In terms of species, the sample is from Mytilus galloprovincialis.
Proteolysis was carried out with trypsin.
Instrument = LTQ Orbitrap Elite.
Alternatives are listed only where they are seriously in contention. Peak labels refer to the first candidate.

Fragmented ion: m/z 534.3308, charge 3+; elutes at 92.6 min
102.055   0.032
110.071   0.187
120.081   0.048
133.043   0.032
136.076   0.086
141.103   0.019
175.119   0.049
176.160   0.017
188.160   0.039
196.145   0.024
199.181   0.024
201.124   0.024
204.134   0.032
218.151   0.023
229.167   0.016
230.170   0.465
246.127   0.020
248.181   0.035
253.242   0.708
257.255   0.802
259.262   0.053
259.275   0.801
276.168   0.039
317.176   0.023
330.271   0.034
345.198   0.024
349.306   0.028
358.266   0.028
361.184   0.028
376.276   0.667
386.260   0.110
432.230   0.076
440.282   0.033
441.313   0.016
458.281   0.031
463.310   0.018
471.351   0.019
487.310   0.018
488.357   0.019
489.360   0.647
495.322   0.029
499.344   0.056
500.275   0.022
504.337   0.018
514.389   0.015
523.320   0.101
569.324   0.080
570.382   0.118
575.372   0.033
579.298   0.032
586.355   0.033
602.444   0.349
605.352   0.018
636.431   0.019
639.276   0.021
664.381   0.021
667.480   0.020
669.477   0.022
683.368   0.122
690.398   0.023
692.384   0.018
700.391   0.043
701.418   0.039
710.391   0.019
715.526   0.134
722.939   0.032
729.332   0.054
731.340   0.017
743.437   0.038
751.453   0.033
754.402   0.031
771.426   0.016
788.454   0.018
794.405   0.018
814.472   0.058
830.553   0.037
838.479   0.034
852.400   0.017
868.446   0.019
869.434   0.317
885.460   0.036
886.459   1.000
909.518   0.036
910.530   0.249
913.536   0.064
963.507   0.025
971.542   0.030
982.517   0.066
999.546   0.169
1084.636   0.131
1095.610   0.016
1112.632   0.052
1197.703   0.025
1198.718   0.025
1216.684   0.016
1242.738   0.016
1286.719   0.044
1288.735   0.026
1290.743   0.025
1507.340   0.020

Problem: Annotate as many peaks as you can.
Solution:
102.055 → imm. E
230.170 → cleaved tag
358.266 → y(4)²⁺
376.276 → y(1)
440.282 → b(2)-NH3
471.351 → y(2)-H2O
489.360 → y(2)
500.275 → b(7)²⁺
569.324 → b(3)-NH3
586.355 → b(3)
602.444 → y(3)
683.368 → b(4)-NH3
700.391 → b(4)
715.526 → y(4)
743.437 → a(5)
754.402 → b(5)-NH3
771.426 → b(5)
830.553 → y(5)
868.446 → b(6)-H2O
869.434 → b(6)-NH3
886.459 → b(6)
971.542 → a(7)
982.517 → b(7)-NH3
999.546 → b(7)
1084.636 → a(8)
1095.610 → b(8)-NH3
1112.632 → b(8)
1197.703 → y(9)-H2O

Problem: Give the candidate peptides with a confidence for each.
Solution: [TMT6plex]-RAENADLLLK[TMT6plex] (high)
Likely also present: [TMT6plex]-GVHIC[Carbamidomethyl]LDAQK[TMT6plex], 3+, precursor 533.64. Ions: b(2) 386.260, y(2) 504.337, b(3) 523.320, y(3) 575.372, y(4) 690.398, b(6) 909.518, y(6) 963.507